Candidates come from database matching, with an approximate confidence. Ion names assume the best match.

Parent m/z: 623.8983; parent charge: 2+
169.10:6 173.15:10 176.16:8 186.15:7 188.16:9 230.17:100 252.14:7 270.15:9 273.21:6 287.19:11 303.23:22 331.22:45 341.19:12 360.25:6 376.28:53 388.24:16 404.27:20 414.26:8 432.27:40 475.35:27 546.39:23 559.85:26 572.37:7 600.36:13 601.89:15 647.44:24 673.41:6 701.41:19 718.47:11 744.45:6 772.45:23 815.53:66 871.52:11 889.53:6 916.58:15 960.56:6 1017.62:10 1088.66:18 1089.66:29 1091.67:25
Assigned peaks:
mz,ion
376.28,y1
475.35,y2
546.39,y3
647.44,y4
718.47,y5
815.53,y6
916.58,y7
331.22,b1
432.27,b2
600.36,b4
701.41,b5
772.45,b6
871.52,b7
414.26,b2-H2O
303.23,a1
404.27,a2
572.37,a4
673.41,a5
744.45,a6
169.10,int. PA
252.14,int. TPA-H2O
270.15,int. TPA
341.19,int. PATA
230.17,whole tag
Sequence: [TMT6plex]-TTPATAVK[TMT6plex] - very high, 99%
Modified residues: a TMT 6/10/11-plex tag on the N-terminus and a TMT 6/10/11-plex tag on K8
Monoisotopic mass: 1245.7698 Da
Error: +9.8 ppm
Share of listed intensity explained: 73%
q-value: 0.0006
Source protein: Major membrane immunogen, membrane-anchored lipoprotein (Dhaf_1503, B8FP30)
Neutral mass: 1245.782 Da
Cleavage: one end was not made by the enzyme
Residues whose order the peaks leave open: none

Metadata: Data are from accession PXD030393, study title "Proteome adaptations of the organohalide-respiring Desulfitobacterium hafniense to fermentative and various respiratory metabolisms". Organism(s): Desulfitobacterium hafniense DCB-2. Recorded for this sample: strain: DCB-2; material: cells; extract: OFF-Gel peptide fraction; fraction: 12. The digest was prepared with trypsin. Acquisition details: instrument Orbitrap Fusion Lumos, fragmentation HCD.